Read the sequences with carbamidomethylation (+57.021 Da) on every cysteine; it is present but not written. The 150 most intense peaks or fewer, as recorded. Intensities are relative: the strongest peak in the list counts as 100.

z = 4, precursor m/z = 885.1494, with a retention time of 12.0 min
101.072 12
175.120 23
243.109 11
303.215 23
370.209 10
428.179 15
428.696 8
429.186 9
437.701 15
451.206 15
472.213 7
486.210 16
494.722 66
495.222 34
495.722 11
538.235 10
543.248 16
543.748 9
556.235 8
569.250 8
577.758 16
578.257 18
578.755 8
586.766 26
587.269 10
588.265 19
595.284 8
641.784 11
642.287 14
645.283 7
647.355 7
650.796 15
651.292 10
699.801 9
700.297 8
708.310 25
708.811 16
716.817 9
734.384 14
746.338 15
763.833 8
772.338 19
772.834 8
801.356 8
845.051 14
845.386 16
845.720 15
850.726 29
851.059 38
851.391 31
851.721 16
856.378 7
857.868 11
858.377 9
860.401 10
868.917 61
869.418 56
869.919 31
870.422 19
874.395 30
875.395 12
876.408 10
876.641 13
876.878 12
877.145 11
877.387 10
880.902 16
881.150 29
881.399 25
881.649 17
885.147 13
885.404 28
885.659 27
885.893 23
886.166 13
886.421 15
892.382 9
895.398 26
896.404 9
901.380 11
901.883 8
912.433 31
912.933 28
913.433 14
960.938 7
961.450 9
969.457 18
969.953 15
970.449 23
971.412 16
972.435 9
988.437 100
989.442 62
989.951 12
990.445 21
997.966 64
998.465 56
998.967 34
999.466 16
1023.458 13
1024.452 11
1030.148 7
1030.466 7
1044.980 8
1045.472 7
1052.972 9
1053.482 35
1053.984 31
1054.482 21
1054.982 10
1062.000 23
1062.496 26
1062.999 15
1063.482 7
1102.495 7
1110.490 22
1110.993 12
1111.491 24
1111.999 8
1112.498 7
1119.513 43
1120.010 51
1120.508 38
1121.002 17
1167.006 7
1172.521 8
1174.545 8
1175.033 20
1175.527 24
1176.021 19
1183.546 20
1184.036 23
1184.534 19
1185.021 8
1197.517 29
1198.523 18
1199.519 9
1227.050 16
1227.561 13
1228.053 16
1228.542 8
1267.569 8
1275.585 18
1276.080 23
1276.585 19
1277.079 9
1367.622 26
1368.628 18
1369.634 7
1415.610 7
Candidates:
- GGQAHHGTQNPSQDQGNSPSGKGLSSQ[+0.9840]CSNTEKR [0.60]
- GGQAHHGTQNPSQDQGNSPSGKGLSSQCSN[+0.9840]TEKR [0.35]
Localization is not certain.
From protein: Semenogelin-2 (SEMG2, Q02383)
Residues: 132-165
Taxon: Homo sapiens
Observed mass: 3536.568 Da
Assignments for the first candidate:
  988.437 b10
  494.722 b10++
  997.966 y19++
  989.442 b10 M+1
  868.917 y16++
  998.465 y19++ M+1
  869.418 y16++ M+1
  1120.010 y21++ M+1
  1119.513 y21++
  1120.508 y21++ M+2
  851.059 y24+++ M+1
  1053.482 y20-NH3++
  495.222 b10++ M+1
  998.967 y19++ M+2
  1053.984 y20-NH3++ M+1
  912.433 y17++
  851.391 y24+++ M+2
  869.919 y16++ M+2
  874.395 b9
  881.150 p-NH3++++ M+1
  1197.517 y10
  850.726 y24+++
  885.404 p++++ M+1
  912.933 y17++ M+1
  885.659 p++++ M+2
  1062.496 y20++ M+1
  586.766 b12++
  1367.622 y12
  881.399 p-NH3++++ M+2
  708.310 b14++
  1111.491 y9 M+1
  1175.527 y22-NH3++ M+1
  1276.080 y24++ M+1
  970.449 y18++ M+2
  175.120 y1
  1062.000 y20++
  303.215 y2
  1110.490 y9
  1054.482 y20-NH3++ M+2
  990.445 b10 M+2
  1175.033 y22-NH3++
  1183.546 y22++
  772.338 b15++
  1276.585 y24++ M+2
  588.265 b6
  1176.021 y22-NH3++ M+2
  870.422 y16++ M+3
  1198.523 y10 M+1
  1368.628 y12 M+1
  1275.585 y24++
  578.257 b12-NH3++
  969.457 y18++
  1121.002 y21++ M+3
  881.649 p-NH3++++ M+3
  880.902 p-NH3++++
  999.466 y19++ M+3
  543.248 b11++
  486.210 b10-NH3++
  851.721 y24+++ M+3
  1227.050 y23++
  577.758 b12-H2O++
  708.811 b14++ M+1
  971.412 b10-NH3
  1228.053 y23++ M+2
  1062.999 y20++ M+2
  969.953 y18++ M+1
  428.179 int(PSQD)
  746.338 b8
  437.701 b9++
  451.206 b5
  650.796 b13++
  642.287 b13-NH3++
  913.433 y17++ M+2
  734.384 y6
  885.147 p++++
  1023.458 y8
  1227.561 y23++ M+1
  875.395 b9 M+1
  101.072 imm Q
  495.722 b10++ M+2
  641.784 b13-H2O++
  857.868 b17++
  243.109 b3
  901.380 b18++
  651.292 b13++ M+1
  1054.982 y20-NH3++ M+3
  587.269 b12++ M+1
  370.209 int(PSGK)
  860.401 y16-NH3++
  1277.079 y24++ M+3
  699.801 b14-NH3++
  1199.519 y10 M+2
  892.382 b18-H2O++
  543.748 b11++ M+1
  428.696 b9-H2O++
  763.833 b15-NH3++
  700.297 b14-NH3++ M+1
  901.883 b18++ M+1
  1174.545 y22-H2O++
  772.834 b15++ M+1
  578.755 b12-NH3++ M+1
  556.235 int(PSQDQ)
  1172.521 b12
  856.378 b9-H2O
  1415.610 b14
  647.355 y5
  1112.498 y9 M+2
  1369.634 y12 M+2
  645.283 b7

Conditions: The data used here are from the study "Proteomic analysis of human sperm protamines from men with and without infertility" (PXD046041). Derived from Homo sapiens. Conditions of this sample: material: sperm; extract: acid-extracted protamines, gel bands of protamine 1 and 2. The protease used was trypsin. The experiment used Orbitrap Fusion Lumos as its mass spectrometer.